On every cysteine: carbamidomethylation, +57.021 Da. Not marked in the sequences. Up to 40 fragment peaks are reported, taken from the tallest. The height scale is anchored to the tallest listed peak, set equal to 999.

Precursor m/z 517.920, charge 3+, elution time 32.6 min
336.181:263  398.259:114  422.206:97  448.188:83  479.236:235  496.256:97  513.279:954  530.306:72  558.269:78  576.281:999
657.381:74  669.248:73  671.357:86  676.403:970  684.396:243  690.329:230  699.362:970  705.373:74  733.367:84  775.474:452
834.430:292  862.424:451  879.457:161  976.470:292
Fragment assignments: 398.26 b3; 422.21 y4; 479.24 y5; 496.26 b4-NH3; 513.28 b4; 558.27 y6-H2O; 576.28 y6; 690.33 y7; 699.36 b5; 834.43 a6; 862.42 b6; 976.47 b7
Sequences that fit: {"RLQDWYNPGSMGK": "99%"}
Modified residues: none
Formula: C68H102N20O20S
Monoisotopic mass: 1550.7300 Da
Explained intensity: 65%

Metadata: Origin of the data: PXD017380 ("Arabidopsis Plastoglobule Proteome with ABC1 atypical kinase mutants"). The sample derives from Arabidopsis thaliana. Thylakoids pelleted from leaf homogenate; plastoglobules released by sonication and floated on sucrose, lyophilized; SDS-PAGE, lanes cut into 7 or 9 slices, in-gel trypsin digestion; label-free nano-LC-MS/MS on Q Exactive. Sample details: strain: Col-0; time: 2.5 weeks growth; medium: soil, 16 hour photoperiod. The digest was prepared with trypsin. Acquisition instrument: Q Exactive.